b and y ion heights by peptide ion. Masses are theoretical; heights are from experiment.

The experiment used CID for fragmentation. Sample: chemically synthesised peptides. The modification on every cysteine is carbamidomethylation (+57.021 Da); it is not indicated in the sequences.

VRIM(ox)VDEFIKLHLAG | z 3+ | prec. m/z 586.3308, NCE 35
185.134 4 b(3)^2
199.113 3 y(4)^2
256.177 2 b(2)
258.652 1 b(4)^2
260.160 3 y(3)
308.186 1 b(5)^2
319.703 2 y(6)^2
365.699 3 b(6)^2
369.261 10 b(3)
376.245 4 y(7)^2
397.219 52 y(4)
430.221 6 b(7)^2
449.779 7 y(8)^2
503.755 9 b(8)^2
510.303 68 y(5)
514.300 11 y(9)^2
516.296 9 b(4)
560.297 9 b(9)^2
571.814 14 y(10)^2
615.365 3 b(5)
621.348 2 y(11)^2
624.344 2 b(10)^2
638.398 9 y(6)
730.392 14 b(6)
749.416 100 b(12)^2
751.408 14 y(13)^2
751.482 14 y(7)
805.958 20 b(13)^2
829.458 4 y(14)^2
841.477 1 b(14)^2
859.434 14 b(7)
898.551 4 y(8)
1006.503 9 b(8)
1027.594 2 y(9)
1119.587 3 b(9)
1142.620 1 y(10)
1247.682 1 b(10)
1360.766 1 b(11)

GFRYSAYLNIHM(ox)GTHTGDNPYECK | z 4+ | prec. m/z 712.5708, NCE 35
205.097 1 b(2)
300.128 1 y(4)^2
306.150 3 b(5)^2
307.143 14 y(2)
361.198 7 b(3)
405.676 6 y(6)^2
407.505 5 y(10)^3
423.201 3 b(7)^2
436.186 6 y(3)
441.187 6 y(11)^3
441.560 6 b(11)^3
460.195 4 y(12)^3
463.190 4 y(7)^2
490.571 14 b(12)^3
509.206 2 y(13)^3
509.578 2 b(13)^3
524.262 5 b(4)
536.764 6 b(9)^2
542.224 16 y(9)^2
543.261 33 b(14)^3
554.893 9 y(14)^3
592.587 4 y(15)^3
593.306 7 b(10)^2
599.249 18 y(4)
611.294 13 b(5)
622.630 15 b(16)^3
630.602 20 y(16)^3
641.637 19 b(17)^3
661.836 17 b(11)^2
668.296 22 y(17)^3
679.979 29 b(18)^3
682.331 12 b(6)
696.302 100 y(5)
722.651 2 y(18)^3
735.353 6 b(12)^2
746.330 3 y(19)^3
750.345 14 b(20)^3
763.306 7 y(13)^2
763.864 7 b(13)^2
775.341 1 y(20)^3
804.699 16 b(21)^3
810.345 19 y(6)
814.388 10 b(14)^2
831.835 37 y(14)^2
845.394 25 b(7)
847.713 40 b(22)^3
881.729 4 y(22)^3
882.917 25 b(15)^2
888.377 14 y(15)^2
901.057 4 b(23)^3
925.372 8 y(7)
930.751 6 y(23)^3
933.441 2 b(16)^2
945.399 21 y(16)^2
958.478 18 b(8)
982.393 22 y(8)
1001.941 5 y(17)^2
1019.465 15 b(18)^2
1072.521 11 b(9)
1076.487 12 b(19)^2
1083.441 10 y(9)
1083.473 10 y(18)^2
1162.507 4 y(20)^2
1185.605 11 b(10)
1206.545 4 b(21)^2
1220.500 2 y(10)
1271.066 1 b(22)^2
1321.548 1 y(11)
1322.664 1 b(11)
1378.569 1 y(12)
1469.699 1 b(12)
1525.605 1 y(13)
1662.664 1 y(14)

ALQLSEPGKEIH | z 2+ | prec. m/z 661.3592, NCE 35
185.128 1 b(2)
269.161 11 y(2)
313.187 22 b(3)
340.690 1 y(6)^2
398.203 6 y(3)
405.211 1 y(7)^2
426.271 9 b(4)
448.727 1 y(8)^2
505.269 5 y(9)^2
513.303 6 b(5)
526.298 7 y(4)
527.282 3 b(10)^2
569.299 33 y(10)^2
583.320 4 y(5)
625.841 8 y(11)^2
642.346 12 b(6)
680.373 100 y(6)
739.398 1 b(7)
796.420 1 b(8)
809.415 16 y(7)
896.447 59 y(8)
924.515 2 b(9)
1009.531 32 y(9)
1053.557 31 b(10)
1137.590 3 y(10)
1166.642 63 b(11)

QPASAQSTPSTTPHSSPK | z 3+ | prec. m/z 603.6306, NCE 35
226.119 2 b(2)
244.166 3 y(2)
278.148 1 y(5)^2
297.156 2 b(3)
326.674 5 y(6)^2
331.198 3 y(3)
377.198 9 y(7)^2
384.188 1 b(4)
418.230 4 y(4)
427.722 6 y(8)^2
455.225 5 b(5)
471.238 2 y(9)^2
519.764 100 y(10)^2
555.289 6 y(5)
570.288 39 y(11)^2
583.283 21 b(6)
613.804 33 y(12)^2
652.341 26 y(6)
677.833 50 y(13)^2
696.331 7 b(14)^2
713.352 36 y(14)^2
739.847 7 b(15)^2
753.389 70 y(7)
756.868 6 y(15)^2
771.363 7 b(8)
792.387 19 y(16)^2
831.890 8 b(17)^2
840.913 12 y(17)^2
854.437 10 y(8)
868.416 1 b(9)
941.469 4 y(9)
955.448 1 b(10)
1038.521 34 y(10)
1139.569 1 y(11)
1157.543 1 b(12)
1226.601 1 y(12)

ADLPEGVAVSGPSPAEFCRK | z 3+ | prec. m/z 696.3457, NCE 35
232.126 1 y(3)^2
300.155 5 b(3)
303.214 1 y(2)
305.660 1 y(4)^2
397.208 1 b(4)
405.700 1 y(6)^2
454.226 1 y(7)^2
463.245 1 y(3)
497.742 1 y(8)^2
526.251 3 b(5)
546.269 3 y(9)^2
574.779 28 y(10)^2
583.272 1 b(6)
610.313 1 y(4)
618.296 16 y(11)^2
667.830 12 y(12)^2
682.341 7 b(7)
703.348 9 y(13)^2
739.356 1 y(5)
753.378 7 b(8)
781.393 11 y(15)^2
810.393 1 y(6)
845.914 11 y(16)^2
852.446 4 b(9)
894.441 100 y(17)^2
907.445 2 y(7)
939.478 9 b(10)
950.983 8 y(18)^2
970.962 1 b(19)^2
994.477 1 y(8)
996.500 1 b(11)
1008.496 1 y(19)^2
1091.530 1 y(9)
1093.552 1 b(12)
1148.552 1 y(10)
1180.584 1 b(13)
1235.584 1 y(11)
1277.637 1 b(14)

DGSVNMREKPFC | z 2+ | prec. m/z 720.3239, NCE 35
260.088 2 b(3)
326.117 10 y(2)
359.156 1 b(4)
423.170 48 y(3)
445.195 1 b(8)^2
473.199 2 b(5)
484.228 2 y(7)^2
509.243 2 b(9)^2
541.250 9 y(8)^2
551.265 9 y(4)
557.769 7 b(10)^2
590.784 10 y(9)^2
604.240 3 b(6)
631.303 25 b(11)^2
634.300 10 y(10)^2
662.810 100 y(11)^2
680.307 8 y(5)
760.341 5 b(7)
836.408 8 y(6)
889.383 13 b(8)
967.449 7 y(7)
1017.478 97 b(9)
1081.492 13 y(8)
1114.531 1 b(10)
1180.560 1 y(9)
1261.599 4 b(11)
1267.592 1 y(10)
1324.614 1 y(11)

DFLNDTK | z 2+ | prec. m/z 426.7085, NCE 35
147.113 1 y(1)
248.160 8 y(2)
263.103 40 b(2)
295.661 1 y(5)^2
363.187 3 y(3)
369.195 3 y(6)^2
376.187 12 b(3)
477.230 31 y(4)
490.230 1 b(4)
590.314 100 y(5)
605.257 7 b(5)
706.304 2 b(6)
737.383 1 y(6)

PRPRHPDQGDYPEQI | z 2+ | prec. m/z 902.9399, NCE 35
260.160 4 y(2)
486.256 17 y(4)
507.315 3 b(4)
521.271 5 b(9)^2
578.784 19 b(10)^2
644.374 4 b(5)
649.319 66 y(5)
773.363 26 b(13)^2
837.393 13 b(14)^2
856.454 60 b(7)
949.426 19 y(8)
1041.534 3 b(9)
1156.561 100 b(10)
1161.506 8 y(10)
1298.565 2 y(11)
1319.624 4 b(11)
1551.719 7 y(13)